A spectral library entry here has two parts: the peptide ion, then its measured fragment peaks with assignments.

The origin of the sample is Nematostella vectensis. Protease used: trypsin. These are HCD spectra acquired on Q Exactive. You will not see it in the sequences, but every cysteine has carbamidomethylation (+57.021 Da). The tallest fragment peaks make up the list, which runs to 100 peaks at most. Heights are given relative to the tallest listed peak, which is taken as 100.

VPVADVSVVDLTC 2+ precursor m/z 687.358
97.72: 7; 101.07: 5
102.06: 5; 104.05: 4
110.07: 8; 116.02: 5
120.08: 35; 129.10: 11
130.07: 6; 132.08: 2
132.10: 4; 133.04: 23 (immonium C(cam))
136.08: 15; 147.11: 2
155.08: 3; 156.08: 8
157.10: 2; 159.09: 14
162.02: 22; 169.13: 12 (a2)
171.11: 4; 173.13: 2
175.12: 6; 179.05: 100 (y1)
183.15: 3; 185.17: 5
187.07: 2; 187.11: 4
187.14: 2; 197.13: 20 (b2)
199.18: 3; 201.09: 2
201.12: 12; 203.14: 2
213.09: 2; 213.16: 4
215.10: 9; 215.14: 13
219.04: 6; 227.18: 4
228.13: 2; 229.12: 15
229.15: 10; 233.13: 2
233.17: 14; 242.15: 7
243.13: 6; 258.09: 2
261.16: 12; 262.09: 8 (y2-H2O)
268.17: 7 (internal PVA); 280.10: 64 (y2)
286.14: 2 (internal VAD); 296.20: 4 (b3)
306.16: 5; 312.16: 5 (internal DLT-H2O)
314.17: 4 (internal VVD); 315.11: 2
328.19: 4 (internal VDL); 330.13: 2
330.17: 9 (internal DLT); 341.22: 2
367.24: 5 (b4); 375.21: 2
383.19: 20 (internal PVAD); 390.18: 2
393.18: 4 (y3); 401.20: 2 (internal DVSV)
409.19: 4; 425.24: 4
439.17: 6; 443.21: 8
443.26: 4; 457.23: 4
482.26: 19 (b5); 490.20: 4 (y4-H2O)
496.18: 2; 497.19: 4
528.31: 2; 551.28: 6
556.30: 2; 569.30: 4 (internal PVADVS)
571.31: 2; 581.33: 11 (b6)
650.35: 12 (b7-H2O); 668.36: 9 (b7)
706.32: 7; 749.42: 11 (b8-H2O)
750.42: 3; 757.33: 5
767.43: 13 (b8); 819.40: 5
866.49: 4 (b9); 871.94: 2
882.45: 5; 981.53: 21 (b10)
1015.40: 2; 1061.51: 4
1114.48: 5; 1132.57: 2
Reliability: 0.99

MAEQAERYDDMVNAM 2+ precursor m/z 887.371
124.99: 4; 126.06: 8
127.09: 5; 129.10: 28
130.05: 9; 130.07: 6
136.08: 16 (immonium Y); 138.06: 33
141.07: 18; 147.08: 46
150.06: 26 (y1); 155.08: 4
158.09: 62 (internal NA-CO); 159.09: 6
166.66: 4; 168.07: 6
175.09: 31 (a2); 175.12: 8
176.02: 5; 186.09: 95 (internal NA)
199.18: 18; 200.10: 5 (internal QA)
201.12: 9; 203.09: 32 (b2)
212.10: 5; 213.10: 5
214.12: 28 (internal VN); 215.14: 16
221.10: 34 (y2); 224.10: 5
226.12: 6; 227.18: 30
228.13: 10; 229.16: 8
231.12: 5 (internal MV); 240.10: 20 (internal EQ-H2O)
244.13: 6; 247.08: 6 (internal DM)
257.13: 5; 258.11: 8 (internal EQ)
269.16: 7; 274.12: 5
278.12: 33; 284.20: 4
285.16: 9 (internal VNA); 288.20: 8
301.08: 5; 302.17: 8
311.14: 5 (internal AEQ-H2O); 317.13: 5 (y3-H2O)
318.11: 9 (y3-NH3); 323.17: 9
329.15: 5 (internal AEQ); 329.18: 5
332.13: 25 (b3); 335.14: 32 (y3)
341.22: 6; 355.23: 5
357.18: 5; 371.19: 5
394.13: 6 (internal YDD); 408.69: 5 (b7²⁺)
412.18: 5; 416.20: 7 (y4-H2O)
417.18: 10 (y4-NH3); 460.19: 6 (b4)
531.23: 6 (b5); 560.31: 7
567.25: 6; 605.25: 84 (b10²⁺)
632.77: 20; 654.79: 4
670.77: 17 (b11²⁺); 780.40: 19
780.90: 28; 787.42: 7
812.84: 28 (b14²⁺); 816.37: 16 (b7)
843.50: 8; 866.41: 6
869.49: 13; 878.87: 6 (prec-NH3²⁺)
879.41: 5; 954.99: 6
980.44: 7; 1007.39: 6
1088.50: 7; 1094.46: 31 (b9)
1135.58: 6; 1166.53: 5
1209.49: 89 (b10); 1312.56: 5
1340.53: 100 (b11); 1411.60: 34 (a12)
1422.59: 6; 1439.60: 92 (b12)
1553.63: 10 (b13); 1554.61: 8 (y13-NH3)
1569.46: 25; 1625.71: 6
Reliability: 0.99

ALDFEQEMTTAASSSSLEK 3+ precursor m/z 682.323
143.08: 5 (internal AA); 143.12: 6
145.10: 13 (internal TA-CO); 147.08: 3
147.11: 16 (y1); 157.13: 100 (a2)
159.08: 6 (internal AS); 159.09: 6
167.08: 8; 171.11: 6
173.09: 15 (internal TA); 173.13: 15 (internal SL-CO)
183.08: 9; 183.11: 3 (internal SL-H2O)
183.15: 3; 185.09: 12
185.13: 47 (b2); 200.10: 28
201.12: 20 (internal SL); 215.14: 6
216.10: 3; 226.12: 26 (internal TAA-H2O)
229.12: 12 (internal LD); 230.12: 4
233.10: 6 (internal MT); 235.11: 18 (internal DF-CO)
240.10: 11 (internal EQ-H2O); 240.14: 6
242.15: 3; 244.13: 5 (internal TAA)
247.15: 7; 254.15: 3
258.11: 16 (internal EQ); 258.15: 16 (y2-H2O)
263.10: 11 (internal DF); 263.14: 7
275.17: 8; 276.16: 12 (y2)
277.12: 9 (internal FE); 300.16: 38 (b3)
313.19: 6; 330.17: 3 (internal SLE)
339.20: 16; 347.17: 3
369.14: 7; 387.16: 3
388.26: 6; 389.15: 6 (internal QEM)
389.24: 9 (y3); 392.15: 8 (internal DFE)
405.18: 3 (internal FEQ); 414.24: 3
419.23: 9; 427.17: 3
431.22: 4 (y9-H2O²⁺); 456.28: 70
471.06: 13; 476.27: 14 (y4)
489.30: 12; 520.21: 3 (internal DFEQ)
526.29: 3; 534.23: 8
563.31: 21 (y5); 565.38: 3
565.75: 15; 574.75: 3
576.27: 9 (b5); 610.27: 3
618.35: 21; 632.22: 3
649.25: 13; 650.34: 39 (y6)
657.32: 3; 677.33: 3
704.32: 8 (b6); 717.42: 16
737.37: 77 (y7); 780.29: 7
790.40: 9 (y8-H2O); 808.41: 78 (y8)
818.33: 3; 818.47: 44
833.37: 27 (b7); 861.42: 3
879.45: 41 (y9); 917.54: 15
927.38: 3; 944.40: 13
946.38: 7; 964.39: 12
980.50: 22 (y10); 988.57: 10
1035.41: 3; 1045.51: 8
1047.44: 6 (b9-H2O); 1057.49: 3
1081.54: 16 (y11); 1111.52: 6
1128.52: 7; 1130.50: 8
Reliability: 0.99